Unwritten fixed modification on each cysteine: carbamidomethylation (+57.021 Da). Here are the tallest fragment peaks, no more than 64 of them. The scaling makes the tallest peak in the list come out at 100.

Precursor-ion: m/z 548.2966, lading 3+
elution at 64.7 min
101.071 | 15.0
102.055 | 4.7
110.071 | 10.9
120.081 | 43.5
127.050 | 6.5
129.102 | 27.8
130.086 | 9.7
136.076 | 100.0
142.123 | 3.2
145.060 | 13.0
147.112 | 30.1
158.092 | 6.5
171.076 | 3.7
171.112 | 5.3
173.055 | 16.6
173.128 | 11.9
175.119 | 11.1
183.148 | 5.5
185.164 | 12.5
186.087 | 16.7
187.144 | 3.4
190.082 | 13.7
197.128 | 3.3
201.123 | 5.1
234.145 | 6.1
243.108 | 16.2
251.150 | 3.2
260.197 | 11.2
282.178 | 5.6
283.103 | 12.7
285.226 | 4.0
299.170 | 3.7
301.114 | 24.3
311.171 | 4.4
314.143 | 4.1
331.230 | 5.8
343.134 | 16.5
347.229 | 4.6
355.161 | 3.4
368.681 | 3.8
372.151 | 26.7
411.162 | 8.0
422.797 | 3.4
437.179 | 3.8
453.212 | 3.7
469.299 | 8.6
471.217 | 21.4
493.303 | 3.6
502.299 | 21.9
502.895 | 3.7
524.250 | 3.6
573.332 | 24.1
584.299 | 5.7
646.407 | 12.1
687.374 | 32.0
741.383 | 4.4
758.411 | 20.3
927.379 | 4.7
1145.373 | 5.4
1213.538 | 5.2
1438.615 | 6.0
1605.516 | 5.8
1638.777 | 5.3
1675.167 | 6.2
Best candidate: DGQAVITSLANAGNALK (confidence 99%)
Elemental formula: C69H119N21O25 | Cleavages seen: 12 of 16 | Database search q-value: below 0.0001 | From protein: Carbamate kinase (HMPREF9195_01152, A0AA87TGI9) | Residues whose order the peaks leave open: D1-G2, T7-L9, G13-N14
Ions assigned:
101.071  imm Q
129.102  y1-H2O
130.086  y1-NH3
145.060  a2
147.112  y1
173.055  b2
243.108  internal NAG
260.197  y2
283.103  b3-H2O
299.170  internal QAV
301.114  b3
314.143  internal ANAG
331.230  y3
372.151  b4
453.212  b5-H2O
471.217  b5
502.299  y5
573.332  y6
584.299  b6
687.374  y7
741.383  y8-NH3
758.411  y8

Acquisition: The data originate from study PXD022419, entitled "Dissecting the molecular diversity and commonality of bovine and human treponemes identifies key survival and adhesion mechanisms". Experimental condition: material: cell pellet. Enzyme used for proteolysis: trypsin. Instrument = Q Exactive.